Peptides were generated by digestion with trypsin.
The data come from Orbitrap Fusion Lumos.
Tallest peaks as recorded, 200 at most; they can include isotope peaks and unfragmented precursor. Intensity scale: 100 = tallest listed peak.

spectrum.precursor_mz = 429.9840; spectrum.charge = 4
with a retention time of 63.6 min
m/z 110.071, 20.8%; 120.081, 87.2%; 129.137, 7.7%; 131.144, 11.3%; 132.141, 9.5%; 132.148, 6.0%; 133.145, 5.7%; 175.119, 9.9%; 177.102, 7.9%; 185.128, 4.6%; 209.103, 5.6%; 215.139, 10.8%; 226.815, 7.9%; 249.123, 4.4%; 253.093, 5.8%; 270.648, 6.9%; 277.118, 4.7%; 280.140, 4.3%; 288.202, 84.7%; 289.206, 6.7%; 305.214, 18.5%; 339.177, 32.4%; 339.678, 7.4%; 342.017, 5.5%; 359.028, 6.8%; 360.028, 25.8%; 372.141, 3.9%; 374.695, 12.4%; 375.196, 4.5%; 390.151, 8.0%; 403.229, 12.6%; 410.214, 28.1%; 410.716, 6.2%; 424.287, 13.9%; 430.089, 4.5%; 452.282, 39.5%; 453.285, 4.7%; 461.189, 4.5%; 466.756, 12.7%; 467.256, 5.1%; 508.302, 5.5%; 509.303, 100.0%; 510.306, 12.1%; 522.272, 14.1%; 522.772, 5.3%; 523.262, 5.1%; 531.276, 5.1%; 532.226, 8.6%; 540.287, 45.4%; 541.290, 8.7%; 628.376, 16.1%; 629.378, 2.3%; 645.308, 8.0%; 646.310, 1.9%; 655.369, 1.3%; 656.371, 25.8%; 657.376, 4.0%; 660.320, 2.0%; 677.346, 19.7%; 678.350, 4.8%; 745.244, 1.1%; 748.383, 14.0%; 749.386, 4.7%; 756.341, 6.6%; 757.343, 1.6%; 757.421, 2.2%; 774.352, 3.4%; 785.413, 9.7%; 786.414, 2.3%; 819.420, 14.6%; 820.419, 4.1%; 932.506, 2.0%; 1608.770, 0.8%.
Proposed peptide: [TMTpro]-FGFELAAHHDLR
Match probability: 99%
Could also be: none
Mods: a TMTpro tag on the N-terminus
Chemical formula: C73[13C]7H118N20[15N]2O20
Calculated monoisotopic mass: 1715.9068 Da
Share of listed intensity explained: 87%
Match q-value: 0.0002
Neutral mass: 1715.907 Da
Ion assignments:
* 175.12 = y1
* 288.20 = y2
* 403.23 = y3
* 540.29 = y4
* 270.65 = y4^2+
* 677.35 = y5
* 339.18 = y5^2+
* 748.38 = y6
* 374.70 = y6^2+
* 819.42 = y7
* 410.21 = y7^2+
* 932.51 = y8
* 466.76 = y8^2+
* 531.28 = y9^2+
* 452.28 = b1
* 509.30 = b2
* 656.37 = b3
* 785.41 = b4
* 522.27 = y4-18
* 523.26 = y4-17
* 660.32 = y5-17
* 424.29 = a1
* 628.38 = a3
* 757.42 = a4
* 185.13 = internal LA
* 209.10 = internal AH
* 249.12 = internal FE-28
* 253.09 = internal HD
* 277.12 = internal FE
* 280.14 = internal AAH
* 390.15 = internal HHD
* 461.19 = internal AHHD
* 110.07 = imm. H
* 120.08 = imm. F
* 305.21 = intact tag
* 129.14 = reporter
* 131.14 = reporter
* 132.14 = reporter
* 132.15 = reporter
* 133.15 = reporter
* 289.21 = y2 iso1
* 339.68 = y5^2+ iso1
* 375.20 = y6^2+ iso1
* 410.72 = y7^2+ iso1
* 453.29 = b1 iso1
* 467.26 = y8^2+ iso1
* 510.31 = b2 iso1
* 541.29 = y4 iso1
* 629.38 = a3 iso1
* 657.38 = b3 iso1
* 678.35 = y5 iso1
* 749.39 = y6 iso1
* 786.41 = b4 iso1
* 820.42 = y7 iso1